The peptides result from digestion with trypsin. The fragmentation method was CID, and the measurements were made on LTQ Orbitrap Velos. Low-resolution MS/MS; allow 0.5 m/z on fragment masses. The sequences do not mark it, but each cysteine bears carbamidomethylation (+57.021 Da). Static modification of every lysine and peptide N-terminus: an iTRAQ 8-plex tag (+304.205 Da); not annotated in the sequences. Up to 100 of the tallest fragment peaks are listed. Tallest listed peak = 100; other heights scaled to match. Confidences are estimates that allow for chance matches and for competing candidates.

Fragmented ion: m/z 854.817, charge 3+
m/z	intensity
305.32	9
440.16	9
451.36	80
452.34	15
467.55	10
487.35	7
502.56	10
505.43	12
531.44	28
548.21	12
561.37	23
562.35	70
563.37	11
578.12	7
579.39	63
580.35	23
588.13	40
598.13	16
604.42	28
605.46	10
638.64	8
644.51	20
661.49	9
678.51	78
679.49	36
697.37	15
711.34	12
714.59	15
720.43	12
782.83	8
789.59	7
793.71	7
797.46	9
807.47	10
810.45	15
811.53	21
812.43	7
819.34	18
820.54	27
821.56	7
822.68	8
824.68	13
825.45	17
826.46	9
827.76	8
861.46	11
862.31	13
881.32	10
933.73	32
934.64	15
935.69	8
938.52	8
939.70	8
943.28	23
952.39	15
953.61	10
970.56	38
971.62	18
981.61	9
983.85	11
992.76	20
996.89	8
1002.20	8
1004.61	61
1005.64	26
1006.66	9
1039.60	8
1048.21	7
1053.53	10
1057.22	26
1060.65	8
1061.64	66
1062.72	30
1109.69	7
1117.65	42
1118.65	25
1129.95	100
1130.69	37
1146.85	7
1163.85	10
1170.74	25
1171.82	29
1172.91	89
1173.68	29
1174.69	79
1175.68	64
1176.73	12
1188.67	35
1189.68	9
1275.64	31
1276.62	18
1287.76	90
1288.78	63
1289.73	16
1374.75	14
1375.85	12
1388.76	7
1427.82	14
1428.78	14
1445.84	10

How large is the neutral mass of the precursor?
In daltons, 2561.429, from (m/z − 1.00728) × 3.

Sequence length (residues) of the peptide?
It contains 18 residues.

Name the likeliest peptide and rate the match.
  SIVSELAGLLSAM[+15.9949]EYVQK: almost certain

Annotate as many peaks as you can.
* 1287.76 = b10
* 451.36 = y1
* 1174.69 = b9
* 678.51 = y3
* 562.35 = y2-NH3
* 1061.64 = b8
* 1175.68 = b9 13C
* 1288.78 = b10 13C
* 579.39 = y2
* 1004.61 = b7
* 1117.65 = y6
* 588.13 = b9++
* 970.56 = y5
* 679.49 = y3 13C
* 1188.67 = y7
* 1275.64 = y8
* 1062.72 = b8 13C
* 604.42 = b3
* 820.54 = b5
* 1005.64 = b7 13C
* 1118.65 = y6 13C
* 943.28 = b15++
* 580.35 = y2 13C
* 561.37 = y2-H2O
* 644.51 = b10++
* 992.76 = b16++
* 1276.62 = y8 13C
* 971.62 = y5 13C
* 452.34 = y1 13C
* 714.59 = b12-H2O++
* 1427.82 = b12-H2O
* 1374.75 = b11
* 1428.78 = b12-H2O 13C
* 1375.85 = b11 13C
* 505.43 = b2
* 861.46 = b14++
* 563.37 = y2-NH3 13C
* 605.46 = b3 13C
* 1445.84 = b12
* 1189.68 = y7 13C
* 661.49 = y3-NH3
* 1388.76 = y9
* 821.56 = b5 13C
* 487.35 = b2-H2O

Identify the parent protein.
Signal transducer and activator of transcription 3 (Stat3, P52631, Rattus norvegicus), residues 216 to 233.

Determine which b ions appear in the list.
b2, b3, b5, b7, b8, b9, b10, b11, b12, b14, b15 and b16.